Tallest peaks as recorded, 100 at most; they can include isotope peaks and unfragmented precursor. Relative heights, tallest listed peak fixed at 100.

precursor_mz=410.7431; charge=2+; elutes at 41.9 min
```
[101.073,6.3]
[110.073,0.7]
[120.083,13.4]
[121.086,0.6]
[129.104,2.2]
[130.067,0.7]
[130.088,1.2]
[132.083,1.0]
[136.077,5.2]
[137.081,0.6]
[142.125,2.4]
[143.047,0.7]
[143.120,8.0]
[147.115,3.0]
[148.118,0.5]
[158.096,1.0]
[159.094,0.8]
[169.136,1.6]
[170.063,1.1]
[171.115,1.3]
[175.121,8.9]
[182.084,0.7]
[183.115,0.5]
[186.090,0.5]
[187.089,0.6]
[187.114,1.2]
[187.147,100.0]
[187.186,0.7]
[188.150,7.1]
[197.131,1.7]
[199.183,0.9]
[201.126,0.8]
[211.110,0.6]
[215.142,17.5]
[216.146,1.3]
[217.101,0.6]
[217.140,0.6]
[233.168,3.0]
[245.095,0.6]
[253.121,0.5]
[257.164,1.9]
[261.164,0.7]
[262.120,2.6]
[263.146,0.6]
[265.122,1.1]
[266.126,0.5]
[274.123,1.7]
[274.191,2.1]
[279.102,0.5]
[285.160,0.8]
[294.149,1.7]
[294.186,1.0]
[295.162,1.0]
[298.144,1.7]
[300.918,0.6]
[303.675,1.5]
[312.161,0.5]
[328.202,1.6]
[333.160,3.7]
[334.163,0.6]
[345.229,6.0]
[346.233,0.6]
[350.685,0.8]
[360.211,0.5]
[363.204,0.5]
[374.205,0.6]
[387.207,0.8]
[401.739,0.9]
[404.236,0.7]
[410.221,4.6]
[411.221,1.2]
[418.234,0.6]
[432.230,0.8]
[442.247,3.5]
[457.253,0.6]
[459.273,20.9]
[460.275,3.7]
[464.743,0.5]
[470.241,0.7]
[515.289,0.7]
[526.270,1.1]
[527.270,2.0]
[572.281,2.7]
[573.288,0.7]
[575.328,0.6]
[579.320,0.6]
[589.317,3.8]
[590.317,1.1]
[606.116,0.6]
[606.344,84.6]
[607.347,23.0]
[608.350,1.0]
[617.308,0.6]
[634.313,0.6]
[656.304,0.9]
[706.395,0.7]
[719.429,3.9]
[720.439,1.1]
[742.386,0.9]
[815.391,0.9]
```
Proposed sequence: TLFNAVR (confidence 99%)
PTMs: none
Error: +13.8 ppm
Share of listed intensity explained: 82%
Bonds covered: 6 of 6
Neutral mass: 819.472 Da
Order not shown by the fragments: none
Fragment matches:
175.121,y1
274.191,y2
345.229,y3
459.273,y4
606.344,y5
303.675,y5++
719.429,y6
215.142,b2
158.096,y1-NH3
257.164,y2-NH3
328.202,y3-NH3
442.247,y4-NH3
589.317,y5-NH3
295.162,y5-NH3++
197.131,b2-H2O
187.147,a2
401.739,prec-H2O++
143.120,internal-AV-CO
171.115,internal-AV
186.090,internal-NA
233.168,internal-LF-CO
261.164,internal-LF
262.120,internal-FN
285.160,internal-NAV
333.160,internal-FNA
432.230,internal-FNAV
120.083,immonium F
121.086,immonium F iso1
188.150,a2 iso1
216.146,b2 iso1
334.163,internal-FNA iso1
346.233,y3 iso1
460.275,y4 iso1
590.317,y5-NH3 iso1
607.347,y5 iso1
608.350,y5 iso2
720.439,y6 iso1

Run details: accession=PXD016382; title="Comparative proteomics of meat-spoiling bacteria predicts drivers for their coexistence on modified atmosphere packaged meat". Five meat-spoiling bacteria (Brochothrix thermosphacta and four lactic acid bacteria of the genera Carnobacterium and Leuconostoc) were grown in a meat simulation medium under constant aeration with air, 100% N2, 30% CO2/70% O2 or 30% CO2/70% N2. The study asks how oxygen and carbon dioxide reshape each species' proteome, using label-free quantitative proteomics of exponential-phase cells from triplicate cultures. Recorded for this sample: material: bacterial cells; medium: meat simulation medium; time: exponential growth phase. Digestion protease: trypsin. Instrument: Q Exactive HF-X (fragmentation by HCD).